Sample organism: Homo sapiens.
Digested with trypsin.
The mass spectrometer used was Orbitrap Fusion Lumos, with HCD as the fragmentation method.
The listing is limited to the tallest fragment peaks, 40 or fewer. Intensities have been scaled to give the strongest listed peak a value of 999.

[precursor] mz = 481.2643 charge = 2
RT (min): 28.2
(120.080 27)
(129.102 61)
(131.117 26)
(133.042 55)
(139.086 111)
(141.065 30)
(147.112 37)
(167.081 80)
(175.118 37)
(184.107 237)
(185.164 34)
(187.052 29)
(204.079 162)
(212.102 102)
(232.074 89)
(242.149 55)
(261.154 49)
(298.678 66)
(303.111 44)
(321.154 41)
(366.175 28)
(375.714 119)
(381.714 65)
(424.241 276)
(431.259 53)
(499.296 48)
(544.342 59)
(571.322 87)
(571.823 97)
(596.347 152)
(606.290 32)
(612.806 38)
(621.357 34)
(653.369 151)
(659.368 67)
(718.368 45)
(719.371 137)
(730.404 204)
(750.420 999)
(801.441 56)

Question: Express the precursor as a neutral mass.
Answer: 960.514 Da, which is the difference m/z − 1.00728 multiplied by 2.

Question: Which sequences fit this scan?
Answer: {"[Carbamidomethyl]-GPPGPPGGLR": "85%"}

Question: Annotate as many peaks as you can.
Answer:
175.118 y1
184.107 a2
212.102 b2
298.678 y6^2
366.175 b4
375.714 y8^2
424.241 y9^2
499.296 y5
596.347 y6
653.369 y7
750.420 y8